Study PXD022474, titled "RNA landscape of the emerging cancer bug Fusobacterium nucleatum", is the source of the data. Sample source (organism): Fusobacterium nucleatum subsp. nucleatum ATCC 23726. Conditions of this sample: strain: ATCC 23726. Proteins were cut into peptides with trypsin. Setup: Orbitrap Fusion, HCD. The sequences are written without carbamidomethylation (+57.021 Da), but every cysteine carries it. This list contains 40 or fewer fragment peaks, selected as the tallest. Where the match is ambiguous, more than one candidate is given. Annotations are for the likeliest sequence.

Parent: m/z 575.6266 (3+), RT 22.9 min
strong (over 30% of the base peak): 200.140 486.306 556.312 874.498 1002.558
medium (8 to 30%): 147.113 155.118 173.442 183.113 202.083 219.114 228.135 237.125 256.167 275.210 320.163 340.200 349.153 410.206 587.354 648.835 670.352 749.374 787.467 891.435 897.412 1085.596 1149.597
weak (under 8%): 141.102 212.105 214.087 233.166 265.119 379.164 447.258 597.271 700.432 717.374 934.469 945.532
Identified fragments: 147.113 y1; 275.210 y2; 486.306 y4; 587.354 y5; 700.432 y6; 787.467 y7; 874.498 y8; 945.532 y9; 1002.558 y10; 1149.597 y11; 648.835 y12^2; 749.374 y14^2; 228.135 b2; 1085.596 y11-CH4SO; 717.374 y14-CH4SO^2; 200.140 a2; 202.083 internal SN; 212.105 internal PN; 340.200 internal PNK; 349.153 internal SNF
First choice: NISNFM[Oxidation]GASSITPNKK (99%)
Modifications: oxidation on M6 | Matched intensity: 60% | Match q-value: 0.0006 | Protein: Bifunctional protein RfaE, domain I (rfaE, D5RFR1) | Position in protein: 187-202 | Taxon: Fusobacterium nucleatum | Neutral mass: 1723.858 Da | Stretches of unproven order: N1-I2, S3-N4, P13-N14